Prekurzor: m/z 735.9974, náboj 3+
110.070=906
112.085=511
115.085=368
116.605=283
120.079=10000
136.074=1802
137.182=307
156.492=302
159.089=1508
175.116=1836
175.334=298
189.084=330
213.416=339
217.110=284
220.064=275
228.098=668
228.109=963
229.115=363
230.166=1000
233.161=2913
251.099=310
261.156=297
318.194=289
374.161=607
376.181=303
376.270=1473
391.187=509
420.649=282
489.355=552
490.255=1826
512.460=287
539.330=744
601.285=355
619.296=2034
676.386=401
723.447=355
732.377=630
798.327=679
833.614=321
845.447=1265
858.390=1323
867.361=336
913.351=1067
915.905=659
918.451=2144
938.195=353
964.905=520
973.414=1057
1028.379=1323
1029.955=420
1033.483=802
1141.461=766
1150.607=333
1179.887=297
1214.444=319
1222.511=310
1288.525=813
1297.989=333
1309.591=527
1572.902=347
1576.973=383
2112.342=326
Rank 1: FLDDYSRFEDWLEVSER
Assignment confidence: very strong
Modifications: none
Formula: C100H140N24O33
Precursor error: -14.1 ppm
Backbone bonds with an ion: 12 of 16
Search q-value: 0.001
Protein: Nesprin-1 (Syne1, Q6ZWR6)
Location: 8007-8023
Species: Mus musculus
Observed mass: 2204.970 Da
Identified fragments: immonium R-NH3 112.085, immonium F 120.079, immonium Y 136.074, immonium W 159.089, y1 175.116, int(LD) 229.115, a2 233.161, int(YS) 251.099, b2 261.156, y3-NH3 374.161, b3 376.181, y3 391.187, y4 490.255, y5-H2O 601.285, y5 619.296, y6 732.377, y13 2+ 858.390, y14 2+ 915.905, y7 918.451, y15-NH3 2+ 964.905, y15 2+ 973.414, y16 2+ 1029.955, y8 1033.483, b10 1288.525, y10 1309.591

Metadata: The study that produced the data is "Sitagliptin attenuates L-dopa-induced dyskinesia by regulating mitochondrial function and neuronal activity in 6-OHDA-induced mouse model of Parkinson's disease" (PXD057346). Material from Mus musculus was analysed. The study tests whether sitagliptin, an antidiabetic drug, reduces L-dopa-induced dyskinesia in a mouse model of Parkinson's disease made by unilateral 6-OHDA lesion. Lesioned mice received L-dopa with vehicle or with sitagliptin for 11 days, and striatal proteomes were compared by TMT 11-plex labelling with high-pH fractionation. The sample: run type: fraction series; material: striatum; mixed conditions: vehicle + L-dopa and sitagliptin + L-dopa; fraction: fraction 11. For digestion, trypsin was used. Mass spectrometer Orbitrap Exploris 240, fragmentation HCD.